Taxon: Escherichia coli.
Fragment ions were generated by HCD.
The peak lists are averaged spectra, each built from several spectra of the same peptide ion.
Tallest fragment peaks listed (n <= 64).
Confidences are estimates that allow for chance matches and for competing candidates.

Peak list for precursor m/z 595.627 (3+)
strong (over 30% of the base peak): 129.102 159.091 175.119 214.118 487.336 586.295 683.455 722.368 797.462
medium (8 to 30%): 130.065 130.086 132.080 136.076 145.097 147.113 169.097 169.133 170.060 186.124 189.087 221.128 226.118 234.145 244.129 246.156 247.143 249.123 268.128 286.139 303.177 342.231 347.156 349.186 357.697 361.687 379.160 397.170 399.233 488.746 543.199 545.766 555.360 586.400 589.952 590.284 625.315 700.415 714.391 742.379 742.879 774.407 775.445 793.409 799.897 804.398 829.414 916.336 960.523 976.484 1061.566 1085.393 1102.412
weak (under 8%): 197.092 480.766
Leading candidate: WN[Deamidated]NNRN[Deamidated]GEDPVAIRK
P(correct): 50%
Competing matches: WNNN[Deamidated]RN[Deamidated]GEDPVAIRK (confidence 15%); WNN[Deamidated]NRN[Deamidated]GEDPVAIRK (confidence 10%); WN[Deamidated]NN[Deamidated]RNGEDPVAIRK (confidence 5%)
The peaks do not settle the modification site.
Marked peaks for the first candidate:
129.102  y1-H2O
159.091  Imm-W
683.455  y6
487.336  y4
342.231  y6++
799.897  y14++
147.113  y1
1102.412  b9
590.284  precursor-NH3+++ 13C
586.400  y5
742.879  y13++ 13C
543.199  b9-NH3++
589.952  precursor-NH3+++
1085.393  b9-NH3
130.086  y1-NH3
742.379  y13++